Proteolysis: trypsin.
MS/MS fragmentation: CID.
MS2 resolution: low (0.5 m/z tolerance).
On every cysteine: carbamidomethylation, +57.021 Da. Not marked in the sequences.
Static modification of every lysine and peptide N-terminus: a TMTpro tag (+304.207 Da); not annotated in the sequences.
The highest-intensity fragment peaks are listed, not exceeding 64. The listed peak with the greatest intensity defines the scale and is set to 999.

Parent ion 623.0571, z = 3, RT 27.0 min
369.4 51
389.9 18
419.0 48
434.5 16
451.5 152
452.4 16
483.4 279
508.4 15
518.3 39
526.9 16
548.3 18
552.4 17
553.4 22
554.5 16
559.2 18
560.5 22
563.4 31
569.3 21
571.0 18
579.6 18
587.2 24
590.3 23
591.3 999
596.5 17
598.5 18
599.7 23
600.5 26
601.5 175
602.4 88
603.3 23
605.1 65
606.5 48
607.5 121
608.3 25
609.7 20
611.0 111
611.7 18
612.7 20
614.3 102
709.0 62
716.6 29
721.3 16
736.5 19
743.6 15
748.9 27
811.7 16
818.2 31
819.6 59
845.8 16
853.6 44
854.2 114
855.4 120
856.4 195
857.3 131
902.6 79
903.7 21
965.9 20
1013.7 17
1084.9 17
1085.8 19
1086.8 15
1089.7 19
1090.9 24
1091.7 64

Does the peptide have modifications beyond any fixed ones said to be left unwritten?
No, nothing to report.

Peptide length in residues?
9 residues.

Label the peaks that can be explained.
451.5 y1, 902.6 y6, 369.4 b1^2, 419.0 b2^2, 483.4 b3^2, 560.5 b5^2, 709.0 b8^2, 601.5 y3-H2O, 819.6 b2-NH3, 452.4 y1 isotope, 602.4 y3-H2O isotope, 903.7 y6 isotope

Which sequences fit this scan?
KVEPGEPAK
P(correct): 0.95

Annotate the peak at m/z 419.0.
m/z 419.0 corresponds to b2^2, i.e. the first 2 residues (KV), charge 2+.

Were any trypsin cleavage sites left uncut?
Uncut after K1; total 1.

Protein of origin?
UPF0690 protein C1orf52 (C1orf52, Q8N6N3), residues 171 to 179.

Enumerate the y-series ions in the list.
y1 and y6.